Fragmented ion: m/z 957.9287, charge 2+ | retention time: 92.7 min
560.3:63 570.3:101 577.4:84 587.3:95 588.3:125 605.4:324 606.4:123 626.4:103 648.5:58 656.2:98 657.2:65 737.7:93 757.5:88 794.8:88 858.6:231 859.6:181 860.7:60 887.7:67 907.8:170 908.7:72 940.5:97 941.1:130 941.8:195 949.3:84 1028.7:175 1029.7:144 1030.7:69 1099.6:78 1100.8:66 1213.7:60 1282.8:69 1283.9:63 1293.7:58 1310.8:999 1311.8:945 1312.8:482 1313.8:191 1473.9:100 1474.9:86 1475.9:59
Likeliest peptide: TPENYPNAGLTMNYC[Carbamidomethyl]R[Methyl]
Match confidence: 85%
Elemental formula: C81H123N23O27S2; Theoretical neutral mass: 1913.8400 Da; Precursor error: +1.5 ppm; Share of listed intensity explained: 70%; Cleavages seen: 10 of 15; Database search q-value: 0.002; Organism: Homo sapiens; Residues whose order the peaks leave open: P2-E3, G9-L10, N13-R16
Marked peaks: 1310.8 y(11), 1311.8 y(11) isotope, 605.4 b(5), 858.6 y(6), 1028.7 y(8), 907.8 y(15)^2+, 1029.7 y(8) isotope, 588.3 b(5)-NH3, 606.4 b(5) isotope, 626.4 y(4), 1473.9 y(12), 656.2 y(11)^2+, 587.3 b(5)-H2O, 737.7 y(12)^2+, 794.8 y(13)^2+, 757.5 y(5), 1474.9 y(12) isotope, 577.4 a(5), 949.3 precursor-H2O^2+, 1099.6 y(9), 887.7 b(8), 1100.8 y(9) isotope, 1213.7 y(10), 1293.7 y(11)-NH3

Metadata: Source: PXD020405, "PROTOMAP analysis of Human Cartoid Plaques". The specimen is from Homo sapiens. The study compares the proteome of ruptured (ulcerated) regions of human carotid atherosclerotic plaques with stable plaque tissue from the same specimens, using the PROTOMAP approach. Sample details: material: carotid atherosclerotic plaque tissue; clinical group: carotid atherosclerosis; method: SDS-PAGE in-gel tryptic digest, label-free LC-MS/MS; fraction: gel band 5. Protease used: trypsin. The experiment used CID for fragmentation. Low-resolution MS/MS; allow 0.5 m/z on fragment masses.